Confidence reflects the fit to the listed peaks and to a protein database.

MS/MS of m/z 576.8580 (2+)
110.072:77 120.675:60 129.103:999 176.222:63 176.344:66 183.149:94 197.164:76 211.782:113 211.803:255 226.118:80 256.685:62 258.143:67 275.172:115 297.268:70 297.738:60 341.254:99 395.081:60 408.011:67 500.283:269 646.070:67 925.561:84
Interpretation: KVIALQPQQK (0.90)
Chemical formula: C52H93N15O14; Calculated mass: 1151.7026 Da; Bond coverage: 4 of 9; Observed mass: 1151.701 Da; Order taken from the database: K1-V2, A4-Q6, P7-Q8, Q9-K10
Peak identities: y2 275.172, y4 500.283, y8 925.561, b3 341.254, y1-H2O 129.103, y2-NH3 258.143

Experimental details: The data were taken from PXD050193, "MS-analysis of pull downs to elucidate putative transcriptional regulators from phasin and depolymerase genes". Sample: Cupriavidus necator H16. Sample details: strain: Re2058/pCB113 (derived from H16); material: promoter pull-down eluate from crude protein extract; medium: mineral salts medium with canola oil and urea; treatment: promoter DNA pull-down. Cleavage enzyme: trypsin. Instrument | Q Exactive HF. Fragment peaks have been charge-reduced to 1+ wherever their charge could be determined.